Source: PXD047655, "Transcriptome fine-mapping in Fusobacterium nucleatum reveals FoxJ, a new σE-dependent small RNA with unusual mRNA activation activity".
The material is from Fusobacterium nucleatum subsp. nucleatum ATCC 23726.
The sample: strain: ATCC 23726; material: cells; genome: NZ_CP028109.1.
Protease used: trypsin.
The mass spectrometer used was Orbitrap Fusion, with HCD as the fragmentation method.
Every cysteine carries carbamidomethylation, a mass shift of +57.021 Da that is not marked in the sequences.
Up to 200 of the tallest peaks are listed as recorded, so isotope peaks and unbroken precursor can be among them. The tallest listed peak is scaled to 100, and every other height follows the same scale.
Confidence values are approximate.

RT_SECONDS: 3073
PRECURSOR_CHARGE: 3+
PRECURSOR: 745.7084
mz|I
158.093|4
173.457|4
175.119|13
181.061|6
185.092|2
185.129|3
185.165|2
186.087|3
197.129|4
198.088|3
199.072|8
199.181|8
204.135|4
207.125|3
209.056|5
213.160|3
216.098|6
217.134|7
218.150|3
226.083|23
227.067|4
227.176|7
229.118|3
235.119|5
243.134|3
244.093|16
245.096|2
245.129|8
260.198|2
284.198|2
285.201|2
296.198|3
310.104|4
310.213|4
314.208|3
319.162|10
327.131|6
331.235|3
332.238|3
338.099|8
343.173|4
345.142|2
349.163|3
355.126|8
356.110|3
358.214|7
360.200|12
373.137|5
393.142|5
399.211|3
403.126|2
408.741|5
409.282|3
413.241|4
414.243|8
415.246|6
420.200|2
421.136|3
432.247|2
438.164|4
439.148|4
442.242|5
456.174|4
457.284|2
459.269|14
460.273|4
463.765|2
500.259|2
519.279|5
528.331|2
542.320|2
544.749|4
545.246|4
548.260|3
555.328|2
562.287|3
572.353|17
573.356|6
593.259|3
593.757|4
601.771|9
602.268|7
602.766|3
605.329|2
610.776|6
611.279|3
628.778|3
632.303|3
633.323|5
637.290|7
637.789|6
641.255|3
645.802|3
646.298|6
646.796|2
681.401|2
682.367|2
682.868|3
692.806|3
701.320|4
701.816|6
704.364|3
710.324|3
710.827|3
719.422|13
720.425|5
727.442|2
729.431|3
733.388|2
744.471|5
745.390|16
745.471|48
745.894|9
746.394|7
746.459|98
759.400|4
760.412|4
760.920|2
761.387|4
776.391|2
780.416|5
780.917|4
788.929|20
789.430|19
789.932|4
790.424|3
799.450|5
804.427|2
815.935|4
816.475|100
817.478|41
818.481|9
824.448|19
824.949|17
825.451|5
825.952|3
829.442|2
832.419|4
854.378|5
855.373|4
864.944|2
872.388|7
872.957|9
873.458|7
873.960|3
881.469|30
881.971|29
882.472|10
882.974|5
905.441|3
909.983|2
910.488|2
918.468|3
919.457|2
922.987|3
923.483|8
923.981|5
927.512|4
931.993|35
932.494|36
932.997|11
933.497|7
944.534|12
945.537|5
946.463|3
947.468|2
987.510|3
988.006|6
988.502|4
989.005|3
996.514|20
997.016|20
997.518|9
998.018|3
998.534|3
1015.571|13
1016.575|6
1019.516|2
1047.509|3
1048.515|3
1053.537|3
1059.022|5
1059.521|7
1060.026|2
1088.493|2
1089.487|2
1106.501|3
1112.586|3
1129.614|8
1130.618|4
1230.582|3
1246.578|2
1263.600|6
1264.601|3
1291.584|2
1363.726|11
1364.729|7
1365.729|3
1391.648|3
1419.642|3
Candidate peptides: {"ENETNAGRPHNAQPFLVGGAR": "secure, 99%"}
Modified residues: none | Theoretical neutral mass: 2234.0941 Da | Matched intensity: 66% | Bonds covered: 17 of 20 | Protein match: Autotransporter beta-domain protein (HMPREF0397_1283, D5RDJ8) | Species: Fusobacterium nucleatum | Residues whose order the peaks leave open: P9-H10, G18-A20
Labelled peaks: y1 +R 175.12 | y4 +GGA 360.20 | y5 +V 459.27 | y6 +L 572.35 | y7 +F 719.42 | y8 +P 816.48 | y8++ 408.74 | y9 +Q 944.53 | y10 +A 1015.57 | y11 +N 1129.61 | y13 +PH 1363.73 | y13++ 682.37 | y14++ +R 760.41 | y15++ +G 788.93 | y16++ +A 824.45 | y17++ +N 881.47 | y18++ +T 931.99 | y19++ +E 996.51 | y20++ +N 1053.54 | b2 +EN 244.09 | b3 +E 373.14 | b8 872.39 | b10 +PH 1106.50 | b11++ +N 610.78 | b12 +A 1291.58 | b12++ 646.30 | b13 +Q 1419.64 | b13++ 710.32 | y1-NH3 158.09 | y4-NH3 343.17 | y5-NH3 442.24 | y6-NH3 555.33 | y8-NH3 799.45 | y9-NH3 927.51 | y11-NH3 1112.59 | y15-NH3++ 780.42 | y16-NH3++ 815.94 | y17-NH3++ 872.96 | y18-H2O++ 922.99 | y18-NH3++ 923.48 | y19-H2O++ 987.51 | y19-NH3++ 988.01 | b2-H2O 226.08 | b2-NH3 227.07 | b3-H2O 355.13 | b3-NH3 356.11 | b4-H2O 456.17 | b6-H2O 641.26 | b8-H2O 854.38 | b10-H2O 1088.49 | b10-H2O++ 544.75 | b10-NH3++ 545.25 | b11-H2O++ 601.77 | b12-H2O++ 637.29 | b13-H2O++ 701.32 | b13-NH3++ 701.82 | a2 216.10 | a3 345.14 | a13 1391.65 | int(LV-CO) 185.17 | int(NA) 186.09 | int(PH-CO) 207.13 | int(LV) 213.16 | int(PF-CO) 217.13 | int(PH) 235.12 | int(PF) 245.13 | int(PHN) 349.16 | int(PFL) 358.21 | int(NAGR) 399.21 | int(PHNA) 420.20 | int(PFLV) 457.28 | int(PHNAQ) 548.26 | b2 13C 245.10 | y5 13C 460.27 | y6 13C 573.36 | b11-H2O++ 13C 602.27 | b11-H2O++ 13C2 602.77 | b11++ 13C 611.28 | b12-H2O++ 13C 637.79 | b12++ 13C 646.80 | y13++ 13C 682.87 | b13++ 13C 710.83 | y7 13C 720.43 | y14++ 13C 760.92 | y15-NH3++ 13C 780.92 | y15++ 13C 789.43 | y15++ 13C2 789.93 | y8 13C 817.48 | y8 13C2 818.48 | y16++ 13C 824.95 | y16++ 13C2 825.45 | y16++ 13C3 825.95 | y17-NH3++ 13C 873.46 | y17-NH3++ 13C2 873.96 | y17++ 13C 881.97 | y17++ 13C2 882.47 | y17++ 13C3 882.97 | y18-NH3++ 13C 923.98 | y18++ 13C 932.49 | y18++ 13C2 933.00 | y18++ 13C3 933.50 | y9 13C 945.54 | y19-NH3++ 13C 988.50 | y19-NH3++ 13C2 989.01 | y19++ 13C 997.02 | y19++ 13C2 997.52 | y19++ 13C3 998.02 | y10 13C 1016.58 | b10-H2O 13C 1089.49 | y11 13C 1130.62 | y13 13C 1364.73 | y13 13C2 1365.73